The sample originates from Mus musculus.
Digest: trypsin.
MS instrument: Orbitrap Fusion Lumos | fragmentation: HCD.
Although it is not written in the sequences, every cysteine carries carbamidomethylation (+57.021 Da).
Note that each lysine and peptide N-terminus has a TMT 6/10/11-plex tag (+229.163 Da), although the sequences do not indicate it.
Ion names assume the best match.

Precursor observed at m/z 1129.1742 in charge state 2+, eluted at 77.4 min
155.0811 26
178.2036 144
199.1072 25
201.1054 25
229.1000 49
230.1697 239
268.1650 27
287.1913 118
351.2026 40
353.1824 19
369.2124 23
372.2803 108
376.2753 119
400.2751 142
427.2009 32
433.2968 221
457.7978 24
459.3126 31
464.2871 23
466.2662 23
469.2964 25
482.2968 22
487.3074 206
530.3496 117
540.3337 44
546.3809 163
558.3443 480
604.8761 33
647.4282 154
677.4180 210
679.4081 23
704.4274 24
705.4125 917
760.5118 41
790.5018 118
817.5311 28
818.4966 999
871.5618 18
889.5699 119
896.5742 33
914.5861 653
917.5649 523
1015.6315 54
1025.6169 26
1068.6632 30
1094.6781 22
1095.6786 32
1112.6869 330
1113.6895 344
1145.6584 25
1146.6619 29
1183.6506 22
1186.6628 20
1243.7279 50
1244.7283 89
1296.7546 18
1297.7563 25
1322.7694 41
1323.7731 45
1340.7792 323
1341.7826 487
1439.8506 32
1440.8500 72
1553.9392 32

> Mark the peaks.
* 376.2753 = y1 +K
* 433.2968 = y2 +G
* 546.3809 = y3 +L
* 647.4282 = y4 +T
* 760.5118 = y5 +L
* 817.5311 = y6 +G
* 914.5861 = y7 +P
* 1015.6315 = y8 +T
* 1112.6869 = y9 +P
* 1243.7279 = y10 +M
* 1340.7792 = y11 +P
* 1439.8506 = y12 +V
* 287.1913 = b1 +G
* 400.2751 = b2 +I
* 487.3074 = b3 +S
* 558.3443 = b4 +A
* 705.4125 = b5 +F
* 818.4966 = b6 +L
* 917.5649 = b7 +V
* 1145.6584 = b9 +PM
* 896.5742 = y7-H2O
* 1094.6781 = y9-H2O
* 1322.7694 = y11-H2O
* 469.2964 = b3-H2O
* 540.3337 = b4-H2O
* 372.2803 = a2
* 459.3126 = a3
* 530.3496 = a4
* 677.4180 = a5
* 790.5018 = a6
* 889.5699 = a7
* 155.0811 = PG internal
* 199.1072 = PT internal
* 201.1054 = PM-CO internal
* 229.1000 = PM internal
* 268.1650 = PGL internal
* 353.1824 = PTPG internal
* 369.2124 = TPGL internal
* 427.2009 = PMPT internal
* 466.2662 = PTPGL internal
* 482.2968 = PGLTL internal
* 230.1697 = intact tag
* 1113.6895 = y9 13C
* 1146.6619 = b9 13C
* 1323.7731 = y11-H2O 13C
* 1341.7826 = y11 13C

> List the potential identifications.
  GISAFLVPMPTPGLTLGK - secure, 99%

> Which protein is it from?
Short-chain specific acyl-CoA dehydrogenase, mitochondrial (Acads, Q07417), residues 209 to 226.